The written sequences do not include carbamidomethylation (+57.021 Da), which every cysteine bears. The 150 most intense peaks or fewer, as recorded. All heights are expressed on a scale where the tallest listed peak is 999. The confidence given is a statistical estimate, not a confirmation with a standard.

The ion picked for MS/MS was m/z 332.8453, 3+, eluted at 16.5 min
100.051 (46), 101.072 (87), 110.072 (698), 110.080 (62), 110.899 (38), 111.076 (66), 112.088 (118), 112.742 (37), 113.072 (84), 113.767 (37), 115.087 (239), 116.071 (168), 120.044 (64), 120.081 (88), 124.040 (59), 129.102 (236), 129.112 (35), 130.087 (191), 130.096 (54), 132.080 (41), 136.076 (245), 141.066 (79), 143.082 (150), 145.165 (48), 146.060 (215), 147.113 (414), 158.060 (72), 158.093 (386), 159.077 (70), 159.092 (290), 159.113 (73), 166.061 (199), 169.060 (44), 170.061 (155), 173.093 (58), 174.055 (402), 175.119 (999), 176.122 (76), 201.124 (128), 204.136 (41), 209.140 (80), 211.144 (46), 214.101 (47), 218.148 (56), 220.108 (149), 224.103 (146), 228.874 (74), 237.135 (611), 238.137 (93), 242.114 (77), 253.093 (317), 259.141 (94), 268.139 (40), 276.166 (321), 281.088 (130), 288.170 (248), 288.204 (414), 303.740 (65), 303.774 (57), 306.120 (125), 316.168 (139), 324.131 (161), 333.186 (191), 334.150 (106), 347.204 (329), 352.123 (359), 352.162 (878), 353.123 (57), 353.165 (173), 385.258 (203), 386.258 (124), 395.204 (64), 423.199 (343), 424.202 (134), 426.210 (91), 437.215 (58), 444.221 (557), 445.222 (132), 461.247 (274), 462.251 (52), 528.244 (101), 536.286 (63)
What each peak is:
175.119	y1+ +R
276.166	y2+ +T
347.204	y3+ +A
461.247	y4+ +N
237.135	b2+ +VH
352.162	b3+ +D
423.199	b4+ +A
536.286	b5+ +L
158.093	y1-NH3+
259.141	y2-NH3+
444.221	y4-NH3+
209.140	a2+
395.204	a4+
173.093	int. AT
253.093	int. HD
324.131	int. HDA
437.215	int. HDAL
110.072	immonium H
112.088	immonium R-NH3
129.112	immonium R
111.076	immonium H M+1
176.122	y1+ M+1
238.137	b2+ M+1
353.165	b3+ M+1
424.202	b4+ M+1
445.222	y4-NH3+ M+1
462.251	y4+ M+1
Putative peptide: VHDALNATR [99%]
PTMs: none; Formula: C41H69N15O14; Monoisotopic mass: 995.5148 Da; Precursor mass error: -0.8 ppm; Matched intensity: 50%; Backbone bonds with an ion: 7 of 8; Source protein: Heat shock protein 60A (Hsp60A, O02649); Protein positions: 417-425; Neutral mass: 995.514 Da; Order taken from the database: V1-H2

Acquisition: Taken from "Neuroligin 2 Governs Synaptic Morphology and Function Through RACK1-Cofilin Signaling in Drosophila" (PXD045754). The sample was sourced from Drosophila melanogaster. Sample conditions: extract: affinity pull-down. Digestion was done with trypsin. Fragmentation by HCD; spectra measured on Q Exactive.